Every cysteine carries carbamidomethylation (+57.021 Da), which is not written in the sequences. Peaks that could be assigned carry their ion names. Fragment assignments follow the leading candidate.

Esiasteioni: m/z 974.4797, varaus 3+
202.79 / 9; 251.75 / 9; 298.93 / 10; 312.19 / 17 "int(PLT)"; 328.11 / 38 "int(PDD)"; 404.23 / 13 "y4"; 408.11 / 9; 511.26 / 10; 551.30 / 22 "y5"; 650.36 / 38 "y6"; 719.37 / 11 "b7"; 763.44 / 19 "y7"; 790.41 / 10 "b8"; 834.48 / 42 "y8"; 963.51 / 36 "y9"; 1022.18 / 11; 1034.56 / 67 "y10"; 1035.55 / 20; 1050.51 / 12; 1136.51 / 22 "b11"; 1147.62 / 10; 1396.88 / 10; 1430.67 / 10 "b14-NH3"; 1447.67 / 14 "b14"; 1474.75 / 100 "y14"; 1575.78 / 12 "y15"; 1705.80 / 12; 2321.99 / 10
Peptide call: AKADAVYAGCEPLTPDDIAEAIVFAASR
ID confidence: very likely
Also possible: none
Elemental formula: C128H201N33O43S
Monoisotopic mass: 2920.4277 Da
Explained intensity: 78%
Bond coverage: 12 of 27

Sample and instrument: The biological source of the sample is Verticillium dahliae JR2. Recorded for this sample: strain: JR2; material: mycelium; medium: potato dextrose medium; time: 72 h growth; extract: GFP-Trap affinity pull-down. The digest was prepared with trypsin. Measured on Q Exactive HF. Note that fragments of known charge are reported as if singly charged.